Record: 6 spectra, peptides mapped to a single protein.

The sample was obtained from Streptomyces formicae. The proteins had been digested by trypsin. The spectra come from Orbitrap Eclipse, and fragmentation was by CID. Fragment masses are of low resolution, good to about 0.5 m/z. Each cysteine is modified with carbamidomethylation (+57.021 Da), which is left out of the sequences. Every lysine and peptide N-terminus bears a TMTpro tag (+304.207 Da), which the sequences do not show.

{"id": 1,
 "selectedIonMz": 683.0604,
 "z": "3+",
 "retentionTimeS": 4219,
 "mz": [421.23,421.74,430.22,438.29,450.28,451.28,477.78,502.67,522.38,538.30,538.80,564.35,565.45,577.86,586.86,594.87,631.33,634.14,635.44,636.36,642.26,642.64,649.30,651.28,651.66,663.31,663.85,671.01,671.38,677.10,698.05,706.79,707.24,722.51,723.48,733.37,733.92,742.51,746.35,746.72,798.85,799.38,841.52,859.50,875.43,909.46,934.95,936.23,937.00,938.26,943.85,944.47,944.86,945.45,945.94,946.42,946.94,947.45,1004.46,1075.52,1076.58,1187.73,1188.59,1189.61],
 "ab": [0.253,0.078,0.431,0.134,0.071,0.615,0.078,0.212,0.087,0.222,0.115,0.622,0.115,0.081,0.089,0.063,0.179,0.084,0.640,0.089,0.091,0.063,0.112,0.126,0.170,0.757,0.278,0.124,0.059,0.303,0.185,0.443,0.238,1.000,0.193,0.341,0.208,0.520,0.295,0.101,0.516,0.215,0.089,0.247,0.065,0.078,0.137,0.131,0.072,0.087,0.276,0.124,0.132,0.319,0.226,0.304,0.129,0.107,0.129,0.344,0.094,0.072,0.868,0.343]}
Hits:
#1 GGIVDEEALHSALK	0.99
Peak annotations:
y5 2+	430.22
y1	451.28
b7 2+	502.67
y7 2+	522.38
b8 2+	538.30
y2	564.35
y2 isotope	565.45
y8-H2O 2+	577.86
y8 2+	586.86
b9 2+	594.87
b4	631.33
y3	635.44
y3 isotope	636.36
y9 2+	651.66
b10 2+	663.31
precursor-H2O 3+	677.10
b11-H2O 2+	698.05
b11 2+	706.79
y4	722.51
y4 isotope	723.48
b12-H2O 2+	733.37
b12 2+	742.51
b5	746.35
b13 2+	798.85
y5-H2O	841.52
y5	859.50
b6	875.43
b7	1004.46
b8	1075.52
b8 isotope	1076.58
b9	1188.59
b9 isotope	1189.61

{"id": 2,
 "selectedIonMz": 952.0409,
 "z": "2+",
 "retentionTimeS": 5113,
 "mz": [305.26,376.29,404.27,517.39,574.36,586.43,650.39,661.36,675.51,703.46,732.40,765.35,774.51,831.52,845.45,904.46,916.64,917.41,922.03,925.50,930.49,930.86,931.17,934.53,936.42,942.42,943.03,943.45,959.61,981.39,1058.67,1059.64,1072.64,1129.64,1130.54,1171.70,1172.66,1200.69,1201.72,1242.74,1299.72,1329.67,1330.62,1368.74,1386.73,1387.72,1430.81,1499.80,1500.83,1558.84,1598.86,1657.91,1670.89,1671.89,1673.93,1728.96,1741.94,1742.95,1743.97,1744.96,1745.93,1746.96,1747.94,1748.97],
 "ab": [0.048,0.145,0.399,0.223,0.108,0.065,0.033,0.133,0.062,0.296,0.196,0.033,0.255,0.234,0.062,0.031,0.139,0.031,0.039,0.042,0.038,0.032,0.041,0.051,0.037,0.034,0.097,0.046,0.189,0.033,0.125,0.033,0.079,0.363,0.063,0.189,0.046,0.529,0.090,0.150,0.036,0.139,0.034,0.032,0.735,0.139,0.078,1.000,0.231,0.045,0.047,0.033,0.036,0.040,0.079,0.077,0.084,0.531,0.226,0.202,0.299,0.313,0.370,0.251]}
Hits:
#1 VLGEAGINIAGMQVAR	0.99
Peak annotations:
a1	376.29
b1	404.27
b2	517.39
b3	574.36
y6	661.36
a4	675.51
b4	703.46
y7	732.40
b5	774.51
b6	831.52
y8	845.45
a7	916.64
y9-NH3	942.42
precursor-H2O 2+	943.03
y9	959.61
b8	1058.67
b8 isotope	1059.64
y10	1072.64
y11	1129.64
y11 isotope	1130.54
b9	1171.70
b9 isotope	1172.66
y12	1200.69
y12 isotope	1201.72
b10	1242.74
b11	1299.72
y13	1329.67
y13 isotope	1330.62
y14-H2O	1368.74
y14	1386.73
y14 isotope	1387.72
b12	1430.81
y15	1499.80
y15 isotope	1500.83
b13	1558.84
b14	1657.91
b15	1728.96

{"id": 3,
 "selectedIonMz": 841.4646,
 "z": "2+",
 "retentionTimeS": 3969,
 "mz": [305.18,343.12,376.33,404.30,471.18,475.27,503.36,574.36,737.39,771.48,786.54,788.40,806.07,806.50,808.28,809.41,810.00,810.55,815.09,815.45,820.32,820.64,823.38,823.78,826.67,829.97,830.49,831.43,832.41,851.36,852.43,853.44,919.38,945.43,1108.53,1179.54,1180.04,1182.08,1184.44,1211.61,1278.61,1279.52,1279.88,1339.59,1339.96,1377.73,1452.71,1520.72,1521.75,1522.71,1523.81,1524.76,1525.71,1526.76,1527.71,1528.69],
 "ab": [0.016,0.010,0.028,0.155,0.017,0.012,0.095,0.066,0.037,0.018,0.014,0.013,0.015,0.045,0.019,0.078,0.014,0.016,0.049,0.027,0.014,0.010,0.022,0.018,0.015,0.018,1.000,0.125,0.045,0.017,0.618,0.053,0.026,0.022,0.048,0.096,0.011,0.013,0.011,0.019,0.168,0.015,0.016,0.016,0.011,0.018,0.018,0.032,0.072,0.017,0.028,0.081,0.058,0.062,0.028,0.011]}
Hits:
#1 VVAYDPYVQPAR	0.99
Peak annotations:
a1	376.33
b1	404.30
b2	503.36
b3	574.36
b4	737.39
y7	830.49
y7 isotope	831.43
b5	852.43
b5 isotope	853.44
y8	945.43
y9	1108.53
y10	1179.54
b8	1211.61
y11	1278.61
y11 isotope	1279.52

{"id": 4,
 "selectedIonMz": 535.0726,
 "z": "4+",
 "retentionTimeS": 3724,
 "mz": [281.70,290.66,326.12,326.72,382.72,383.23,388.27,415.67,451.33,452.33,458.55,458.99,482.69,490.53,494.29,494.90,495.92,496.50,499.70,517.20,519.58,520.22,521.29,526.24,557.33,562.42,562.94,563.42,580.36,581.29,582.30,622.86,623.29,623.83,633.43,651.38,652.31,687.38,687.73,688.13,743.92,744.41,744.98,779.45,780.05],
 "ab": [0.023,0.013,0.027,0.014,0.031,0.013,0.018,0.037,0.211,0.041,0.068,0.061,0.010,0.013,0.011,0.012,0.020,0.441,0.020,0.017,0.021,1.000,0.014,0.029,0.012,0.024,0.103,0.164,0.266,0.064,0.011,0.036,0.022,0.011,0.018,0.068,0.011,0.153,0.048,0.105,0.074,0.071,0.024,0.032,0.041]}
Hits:
#1 SKYTGVELAEK	0.99
Peak annotations:
y1	451.33
y1 isotope	452.33
y2-H2O	562.42
y2-NH3	563.42
y2	580.36
y2 isotope	581.29
b6 2+	622.86
y3	651.38
y3 isotope	652.31
b7 2+	687.38
b8 2+	743.92
b9 2+	779.45

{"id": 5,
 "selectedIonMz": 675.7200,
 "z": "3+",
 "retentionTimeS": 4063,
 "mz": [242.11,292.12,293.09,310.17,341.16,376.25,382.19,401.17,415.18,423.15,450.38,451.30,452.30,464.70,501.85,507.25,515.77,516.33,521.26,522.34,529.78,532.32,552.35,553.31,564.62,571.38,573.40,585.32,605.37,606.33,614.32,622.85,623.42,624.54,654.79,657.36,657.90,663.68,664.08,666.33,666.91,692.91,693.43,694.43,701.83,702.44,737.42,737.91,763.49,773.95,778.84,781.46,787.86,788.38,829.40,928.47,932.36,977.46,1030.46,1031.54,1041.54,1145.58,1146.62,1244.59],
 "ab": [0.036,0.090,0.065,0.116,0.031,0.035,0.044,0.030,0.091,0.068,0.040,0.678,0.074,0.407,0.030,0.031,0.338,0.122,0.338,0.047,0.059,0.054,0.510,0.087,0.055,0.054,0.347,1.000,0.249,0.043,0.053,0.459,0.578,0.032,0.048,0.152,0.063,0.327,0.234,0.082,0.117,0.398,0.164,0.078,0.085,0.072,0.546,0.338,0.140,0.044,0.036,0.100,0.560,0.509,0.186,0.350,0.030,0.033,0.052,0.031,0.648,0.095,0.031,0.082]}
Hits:
#1 AGVGLDNVDVSAATK	0.99
Peak annotations:
b1	376.25
b2-H2O	415.18
y1	451.30
y1 isotope	452.30
b8 2+	515.77
b3	532.32
y2	552.35
y2 isotope	553.31
b4-H2O	571.38
b9 2+	573.40
b10 2+	622.85
y3	623.42
y3 isotope	624.54
b11-H2O 2+	657.36
b11 2+	666.33
b12-H2O 2+	692.91
b12 2+	701.83
b5	702.44
b13 2+	737.42
y5-H2O	763.49
y5	781.46
b14 2+	787.86
b8	1030.46
b8 isotope	1031.54
b9	1145.58
b9 isotope	1146.62
b10	1244.59

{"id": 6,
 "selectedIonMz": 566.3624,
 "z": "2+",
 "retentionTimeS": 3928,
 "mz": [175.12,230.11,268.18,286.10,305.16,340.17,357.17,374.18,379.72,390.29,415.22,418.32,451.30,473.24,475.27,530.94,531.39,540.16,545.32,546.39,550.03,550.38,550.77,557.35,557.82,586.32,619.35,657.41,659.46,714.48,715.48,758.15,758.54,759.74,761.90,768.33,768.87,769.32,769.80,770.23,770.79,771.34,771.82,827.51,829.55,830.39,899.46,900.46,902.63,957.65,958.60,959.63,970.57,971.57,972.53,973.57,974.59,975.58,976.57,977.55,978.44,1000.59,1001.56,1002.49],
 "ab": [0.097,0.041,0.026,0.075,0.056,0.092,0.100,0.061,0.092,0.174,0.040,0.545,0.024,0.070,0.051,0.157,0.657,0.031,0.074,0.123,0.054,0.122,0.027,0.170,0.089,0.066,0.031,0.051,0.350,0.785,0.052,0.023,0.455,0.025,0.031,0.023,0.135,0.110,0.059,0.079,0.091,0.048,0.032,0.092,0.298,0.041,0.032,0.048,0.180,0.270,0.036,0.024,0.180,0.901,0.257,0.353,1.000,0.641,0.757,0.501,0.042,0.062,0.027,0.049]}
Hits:
#1 IGALVAQR	0.99
Peak annotations:
y1	175.12
y2-NH3	286.10
y3-NH3	357.17
y3	374.18
a1	390.29
b1	418.32
y4	473.24
b2	475.27
b3	546.39
precursor-H2O 2+	557.35
y5	586.32
y6	657.41
b4	659.46
y7	714.48
y7 isotope	715.48
b5	758.54
b5 isotope	759.74
b6	829.55
b6 isotope	830.39
b7	957.65
b7 isotope	958.60

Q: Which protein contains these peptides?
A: D-3-phosphoglycerate dehydrogenase (KY5_5674, A0A291QGG2).

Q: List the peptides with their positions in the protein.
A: AGVGLDNVDVSAATK (77-91), SKYTGVELAEK (137-147), IGALVAQR (157-164), VVAYDPYVQPAR (172-183), GGIVDEEALHSALK (238-251), VLGEAGINIAGMQVAR (478-493).

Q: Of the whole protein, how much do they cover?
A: 14% of the sequence (76 out of 534 residues).